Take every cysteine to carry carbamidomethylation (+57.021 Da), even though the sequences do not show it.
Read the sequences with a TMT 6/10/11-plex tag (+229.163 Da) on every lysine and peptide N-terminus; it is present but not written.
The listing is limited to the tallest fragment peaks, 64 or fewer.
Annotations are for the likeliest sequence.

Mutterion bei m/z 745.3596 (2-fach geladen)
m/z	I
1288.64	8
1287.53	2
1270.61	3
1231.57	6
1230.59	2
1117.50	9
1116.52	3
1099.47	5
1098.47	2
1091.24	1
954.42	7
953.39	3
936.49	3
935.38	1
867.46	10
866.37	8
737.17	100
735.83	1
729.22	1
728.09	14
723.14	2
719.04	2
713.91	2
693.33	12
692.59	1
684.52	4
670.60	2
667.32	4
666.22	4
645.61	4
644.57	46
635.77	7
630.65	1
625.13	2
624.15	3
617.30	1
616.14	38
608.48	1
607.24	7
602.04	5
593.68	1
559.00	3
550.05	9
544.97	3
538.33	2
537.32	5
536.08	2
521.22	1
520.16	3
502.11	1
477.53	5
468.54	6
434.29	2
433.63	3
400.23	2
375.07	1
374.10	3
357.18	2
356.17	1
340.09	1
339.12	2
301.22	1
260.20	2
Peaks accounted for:
mz,ion
374.10,y4
624.15,y6
666.22,b4
866.37,b6
1116.52,b8
1230.59,b9
616.14,b9^2
1287.53,b10
644.57,b10^2
693.33,b11^2
357.18,y4-NH3
607.24,y6-NH3
550.05,b8-H2O^2
1270.61,b10-NH3
Candidate peptides:
  AVHEAESYNGPS	near certain, 99%
Mods: only the fixed ones | Formula: C61[13C]4H97N16[15N]O23 | Monoisotopic mass: 1488.7048 Da | Intensity explained: 35% | Bonds covered: 6 of 11 | Cleavage: one end was not made by the enzyme

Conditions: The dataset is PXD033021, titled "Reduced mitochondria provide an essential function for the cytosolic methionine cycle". This one is from Paratrimastix pyriformis. Sample conditions: material: cells; tmt channels: differential centrifugation subcellular fractions (LOPIT). The protein sample was treated with trypsin for digestion. Instrument: Orbitrap Fusion (fragmentation by CID). Fragment masses are of low resolution, good to about 0.5 m/z.